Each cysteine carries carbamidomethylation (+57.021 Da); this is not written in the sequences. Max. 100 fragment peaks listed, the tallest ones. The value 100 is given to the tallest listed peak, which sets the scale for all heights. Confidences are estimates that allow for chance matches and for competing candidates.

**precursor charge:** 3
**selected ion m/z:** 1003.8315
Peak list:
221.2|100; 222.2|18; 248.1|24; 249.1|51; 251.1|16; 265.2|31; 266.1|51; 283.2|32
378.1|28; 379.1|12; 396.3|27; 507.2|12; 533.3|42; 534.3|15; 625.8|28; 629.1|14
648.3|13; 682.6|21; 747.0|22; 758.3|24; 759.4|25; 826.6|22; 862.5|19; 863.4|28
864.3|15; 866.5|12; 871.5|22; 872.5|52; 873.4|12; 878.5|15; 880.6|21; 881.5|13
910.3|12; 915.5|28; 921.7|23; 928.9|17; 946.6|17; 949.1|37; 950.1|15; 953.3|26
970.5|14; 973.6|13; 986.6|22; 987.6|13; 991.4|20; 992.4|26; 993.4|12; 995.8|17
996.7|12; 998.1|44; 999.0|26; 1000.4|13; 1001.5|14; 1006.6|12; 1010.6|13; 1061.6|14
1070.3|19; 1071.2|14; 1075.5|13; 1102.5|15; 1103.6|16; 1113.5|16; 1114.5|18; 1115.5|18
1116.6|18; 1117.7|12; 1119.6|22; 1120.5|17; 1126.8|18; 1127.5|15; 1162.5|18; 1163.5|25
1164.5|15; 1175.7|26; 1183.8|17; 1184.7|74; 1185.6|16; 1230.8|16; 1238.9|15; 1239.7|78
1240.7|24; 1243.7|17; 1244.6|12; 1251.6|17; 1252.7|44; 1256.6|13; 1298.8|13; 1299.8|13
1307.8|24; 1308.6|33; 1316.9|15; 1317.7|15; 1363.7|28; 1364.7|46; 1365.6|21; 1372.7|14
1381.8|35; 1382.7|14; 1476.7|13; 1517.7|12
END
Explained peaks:
- 221.2: a2
- 249.1: b2
- 265.2: y2-H2O
- 266.1: y2-NH3
- 283.2: y2
- 378.1: b3
- 396.3: y3
- 507.2: b4
- 533.3: y4
- 534.3: y4 M+1
- 625.8: b10 2+
- 648.3: y5
- 682.6: b11 2+
- 747.0: b12 2+
- 758.3: b6
- 759.4: y13 2+
- 862.5: y7
- 871.5: b7 or y15-H2O 2+
- 880.6: y15 2+
- 949.1: y16 2+
- 991.4: y8
- 998.1: p-H2O 3+
- 1000.4: b8
- 1070.3: y18 2+
- 1102.5: y9-NH3
- 1113.5: b9
- 1119.6: y9
- 1120.5: y9 M+1
- 1126.8: y19 2+
- 1256.6: y10
- 1307.8: b22 2+ or y22-H2O 2+
- 1316.9: y22 2+
- 1363.7: b11
- 1517.7: y13
Candidate sequences:
* TFEEK(+8)DIELHLESSSHQETLDHIQK(+8) (prob. 99%)
Modified residues: a heavy SILAC label on K5 and a heavy SILAC label on K25
Chemical formula: C117[13C]12H201N31[15N]4O47
Theoretical neutral mass: 3008.4698 Da
Mass error: +1.0 ppm
Cleavages seen: 18 of 24
Protein's organism: Homo sapiens
Order taken from the database: T1-F2, K5-D6, T19-L20, Q24-K25

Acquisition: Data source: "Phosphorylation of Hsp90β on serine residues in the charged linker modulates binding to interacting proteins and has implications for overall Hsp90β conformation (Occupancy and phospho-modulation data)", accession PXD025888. The sample is from Homo sapiens. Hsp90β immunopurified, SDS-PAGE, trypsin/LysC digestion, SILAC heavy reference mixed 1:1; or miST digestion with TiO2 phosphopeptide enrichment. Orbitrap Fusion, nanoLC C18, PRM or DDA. The mass spectrometer was Orbitrap Fusion. Fragment tolerance: 0.5 m/z.